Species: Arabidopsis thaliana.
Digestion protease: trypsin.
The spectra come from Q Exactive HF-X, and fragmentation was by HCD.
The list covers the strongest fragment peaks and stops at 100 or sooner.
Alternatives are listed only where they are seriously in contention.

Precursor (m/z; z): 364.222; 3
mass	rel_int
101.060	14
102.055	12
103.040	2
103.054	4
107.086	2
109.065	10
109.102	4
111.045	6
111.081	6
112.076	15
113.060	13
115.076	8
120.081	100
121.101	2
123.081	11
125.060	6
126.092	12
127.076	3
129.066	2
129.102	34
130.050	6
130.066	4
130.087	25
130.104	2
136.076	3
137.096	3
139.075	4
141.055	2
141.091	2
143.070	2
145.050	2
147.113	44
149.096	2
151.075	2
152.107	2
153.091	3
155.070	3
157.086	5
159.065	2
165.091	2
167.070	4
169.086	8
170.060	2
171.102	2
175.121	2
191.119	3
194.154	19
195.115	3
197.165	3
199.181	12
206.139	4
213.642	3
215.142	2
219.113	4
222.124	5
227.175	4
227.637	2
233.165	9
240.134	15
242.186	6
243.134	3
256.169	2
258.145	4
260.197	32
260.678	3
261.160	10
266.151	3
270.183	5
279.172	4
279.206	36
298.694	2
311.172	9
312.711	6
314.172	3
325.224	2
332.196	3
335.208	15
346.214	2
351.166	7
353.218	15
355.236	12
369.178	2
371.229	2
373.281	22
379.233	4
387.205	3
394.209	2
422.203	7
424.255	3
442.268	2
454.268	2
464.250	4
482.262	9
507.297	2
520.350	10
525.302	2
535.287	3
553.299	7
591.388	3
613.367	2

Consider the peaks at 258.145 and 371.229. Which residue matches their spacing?
Observed difference: 113.084. Matching residue: leucine or isoleucine (L/I). Residue mass: 113.084.

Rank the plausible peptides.
EKLEAFLLK (99%)

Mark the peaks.
102.055 a1; 120.081 Imm-F; 129.102 y1-H2O; 130.087 y1-NH3; 147.113 y1; 240.134 b2-H2O; 242.186 y2-H2O; 258.145 b2; 260.197 y2; 260.678 y4^2; 314.172 int LEA; 332.196 int AFL; 353.218 b3-H2O; 371.229 b3; 373.281 y3; 442.268 int KLEA; 482.262 b4-H2O; 520.350 y4; 553.299 b5-H2O; 591.388 y5

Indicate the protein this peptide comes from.
D-2-hydroxyglutarate dehydrogenase, mitochondrial (D2HGDH, O23240), residues 388 to 396 (not unique: other genes encoding it, 2).